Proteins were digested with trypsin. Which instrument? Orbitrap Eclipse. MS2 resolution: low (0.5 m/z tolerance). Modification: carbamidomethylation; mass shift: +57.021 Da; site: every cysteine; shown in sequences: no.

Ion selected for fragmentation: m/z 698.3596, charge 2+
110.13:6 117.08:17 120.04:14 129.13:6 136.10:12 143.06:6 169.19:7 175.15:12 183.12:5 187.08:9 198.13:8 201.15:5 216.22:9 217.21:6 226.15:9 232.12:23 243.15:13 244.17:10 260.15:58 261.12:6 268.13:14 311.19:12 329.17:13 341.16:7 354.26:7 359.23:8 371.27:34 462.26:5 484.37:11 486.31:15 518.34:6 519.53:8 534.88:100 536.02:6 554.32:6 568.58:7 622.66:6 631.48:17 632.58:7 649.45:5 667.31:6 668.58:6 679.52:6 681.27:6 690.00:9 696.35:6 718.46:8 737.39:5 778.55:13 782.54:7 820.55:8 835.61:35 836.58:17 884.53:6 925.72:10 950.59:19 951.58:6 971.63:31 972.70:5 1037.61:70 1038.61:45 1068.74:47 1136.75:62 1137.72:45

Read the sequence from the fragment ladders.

Precursor record: m/z 698.3596 | charge 2+ | neutral mass 1394.705 Da.

Start at 19.018 (water plus a proton) and follow the y series from the C-terminus:
y1 175.15: +156.13 = R
y3 371.27: +196.12 = a gap, perhaps P + V
y4 484.37: +113.10 = L/I
y5 631.48: +147.11 = F
y6 778.55: +147.07 = F
y7 835.61: +57.06 = G
y8 950.59: +114.98 = D
y9 1037.61: +87.02 = S
y10 1136.75: +99.14 = V
Difference between MH+ and the last y ion: 258.96 = a gap, perhaps C(+57.02) + V, or K/Q + M

b series, N-terminal end first, starting from the mass of a proton (1.007):
b2 260.15: +259.14 = a gap, perhaps C(+57.02) + V, or K/Q + M
b3 359.23: +99.08 = V

Partial sequence: [gap 259.14]VSDGFFL[gap 196.12]R. Read L as L or I.

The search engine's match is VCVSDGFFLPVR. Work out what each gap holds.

- VC(cam): calculated 259.099, observed 259.14
- PV: calculated 196.121, observed 196.12
Calculated mass 1394.702 Da; observed 1394.705 Da.

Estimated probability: 99%
Peak identities:
ion	m/z
F immonium	120.04
y1	175.15
a2	232.12
b2-NH3	243.15
b2	260.15
b3-H2O	341.16
y3-NH3	354.26
b3	359.23
y3	371.27
y4	484.37
y9++	519.53
y5	631.48
y5 M+1	632.58
a7	737.39
y6	778.55
y7	835.61
y7 M+1	836.58
a8	884.53
y8	950.59
y8 M+1	951.58
y9	1037.61
y9 M+1	1038.61
y10	1136.75
y10 M+1	1137.72